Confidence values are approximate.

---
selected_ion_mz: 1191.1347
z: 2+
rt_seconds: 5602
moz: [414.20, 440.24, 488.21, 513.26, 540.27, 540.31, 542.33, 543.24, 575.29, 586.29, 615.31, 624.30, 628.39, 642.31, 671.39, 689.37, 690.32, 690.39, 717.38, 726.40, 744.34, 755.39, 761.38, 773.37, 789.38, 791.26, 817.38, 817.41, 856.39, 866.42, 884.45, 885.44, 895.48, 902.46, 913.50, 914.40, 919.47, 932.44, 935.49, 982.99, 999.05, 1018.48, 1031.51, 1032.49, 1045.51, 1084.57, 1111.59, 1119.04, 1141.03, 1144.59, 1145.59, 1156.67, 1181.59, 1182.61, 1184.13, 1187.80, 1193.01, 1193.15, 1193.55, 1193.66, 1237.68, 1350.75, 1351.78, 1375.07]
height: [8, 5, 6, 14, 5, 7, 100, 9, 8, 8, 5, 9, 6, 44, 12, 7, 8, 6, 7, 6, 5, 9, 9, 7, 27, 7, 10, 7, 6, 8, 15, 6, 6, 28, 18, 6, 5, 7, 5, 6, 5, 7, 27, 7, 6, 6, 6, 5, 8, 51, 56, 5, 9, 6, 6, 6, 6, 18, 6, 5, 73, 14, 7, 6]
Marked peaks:
int(DLGQ): 414.20
b5: 513.26
y6: 542.33
b6-H2O: 624.30
b6: 642.31
a7: 761.38
b7: 789.38
b8-H2O: 884.45
b8-NH3: 885.44
y9-H2O: 895.48
b8: 902.46
y9: 913.50
y18²⁺: 999.05
b9: 1031.51
b10: 1144.59
b10 isotope: 1145.59
precursor-NH3²⁺: 1182.61
y12: 1237.68
y13: 1350.75
Match: VDLGQEFIELPQVELEPGGALK
Estimated confidence: strong
Molecular formula: C108H173N25O35 | Calculated mass: 2380.2526 Da | Precursor mass error: +0.9 ppm | Cleavages seen: 9 of 21 | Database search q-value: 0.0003 | Observed mass: 2380.255 Da

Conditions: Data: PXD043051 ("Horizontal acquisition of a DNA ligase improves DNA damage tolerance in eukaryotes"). organism=Adineta vaga. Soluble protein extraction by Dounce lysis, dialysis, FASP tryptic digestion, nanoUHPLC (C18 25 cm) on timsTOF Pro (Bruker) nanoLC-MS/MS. Peptides were generated by digestion with trypsin. Note that the instrument was timsTOF Pro.